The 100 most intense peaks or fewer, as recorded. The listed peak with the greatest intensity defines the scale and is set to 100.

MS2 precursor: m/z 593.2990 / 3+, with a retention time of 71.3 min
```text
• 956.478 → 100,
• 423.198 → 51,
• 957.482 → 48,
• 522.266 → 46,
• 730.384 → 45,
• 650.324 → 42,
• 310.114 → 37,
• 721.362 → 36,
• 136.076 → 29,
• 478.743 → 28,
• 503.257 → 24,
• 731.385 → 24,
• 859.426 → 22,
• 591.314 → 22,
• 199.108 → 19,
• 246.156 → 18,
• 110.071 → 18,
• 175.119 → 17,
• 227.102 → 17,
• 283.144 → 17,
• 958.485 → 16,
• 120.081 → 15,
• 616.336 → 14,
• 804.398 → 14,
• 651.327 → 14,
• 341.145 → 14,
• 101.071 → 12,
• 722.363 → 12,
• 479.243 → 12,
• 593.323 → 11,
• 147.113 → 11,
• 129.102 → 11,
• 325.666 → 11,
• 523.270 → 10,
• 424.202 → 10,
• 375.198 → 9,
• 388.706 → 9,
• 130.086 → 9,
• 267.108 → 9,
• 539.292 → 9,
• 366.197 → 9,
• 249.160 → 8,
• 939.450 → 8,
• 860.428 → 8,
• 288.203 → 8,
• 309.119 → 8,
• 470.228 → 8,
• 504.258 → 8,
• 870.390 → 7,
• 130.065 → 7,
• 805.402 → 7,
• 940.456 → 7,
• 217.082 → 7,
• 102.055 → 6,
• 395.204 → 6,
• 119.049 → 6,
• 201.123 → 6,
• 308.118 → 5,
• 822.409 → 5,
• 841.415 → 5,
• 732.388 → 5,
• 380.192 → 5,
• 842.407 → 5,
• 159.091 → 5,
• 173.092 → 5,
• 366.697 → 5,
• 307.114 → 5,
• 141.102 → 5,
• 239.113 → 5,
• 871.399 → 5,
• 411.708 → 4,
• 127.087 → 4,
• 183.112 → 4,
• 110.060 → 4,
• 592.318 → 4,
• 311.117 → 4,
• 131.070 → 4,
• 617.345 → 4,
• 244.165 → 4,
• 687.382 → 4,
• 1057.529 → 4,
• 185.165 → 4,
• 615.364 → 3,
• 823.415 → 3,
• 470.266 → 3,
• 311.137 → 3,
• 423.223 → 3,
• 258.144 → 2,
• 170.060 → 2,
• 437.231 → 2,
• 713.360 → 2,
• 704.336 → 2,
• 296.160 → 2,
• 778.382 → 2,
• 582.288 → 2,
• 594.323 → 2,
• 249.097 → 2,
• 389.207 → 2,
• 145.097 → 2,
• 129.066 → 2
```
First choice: [+43.0058]-EHLVQATPENLQEAR (confident)
Modified residues: carbamylation on the N-terminus
Molecular formula: C74H120N24O27
Monoisotopic mass: 1776.8755 Da
Error: -0.2 ppm
Share of listed intensity explained: 73%
Bond coverage: 13 of 14
Protein: Inter-alpha-trypsin inhibitor heavy chain H3 (ITIH3, Q06033)
Species: Homo sapiens
Stretches of unproven order: E1-H2
What each peak is:
mz,ion
101.071,imm. Q
102.055,imm. E
110.071,imm. H
145.097,int(AT-CO)
173.092,int(AT)
175.119,y1
199.108,int(TP)
227.102,int(PE)
246.156,y2
310.114,b2
311.117,b2+i
325.666,b5^2
341.145,int(PEN)
375.198,y3
395.204,a3
411.708,b7^2
423.198,b3
424.202,b3+i
470.228,y8-NH3^2
478.743,y8^2
479.243,y8^2+i
503.257,y4
504.258,y4+i
522.266,b4
523.270,b4+i
582.288,int(PENLQ)
616.336,y5
617.345,y5+i
650.324,b5
651.327,b5+i
704.336,b6-NH3
713.360,y6-NH3
721.362,b6
722.363,b6+i
730.384,y6
731.385,y6+i
732.388,y6+2i
804.398,b7-H2O
805.402,b7-H2O+i
822.409,b7
823.415,b7+i
841.415,y7-H2O
842.407,y7-NH3
859.426,y7
860.428,y7+i
939.450,y8-NH3
940.456,y8-NH3+i
956.478,y8
957.482,y8+i
958.485,y8+2i
1057.529,y9

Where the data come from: This one is from Homo sapiens. Sample conditions: extract: depleted plasma, basic reversed-phase peptide fraction; fraction: 3. Enzyme used for proteolysis: trypsin. MS/MS fragmentation: HCD.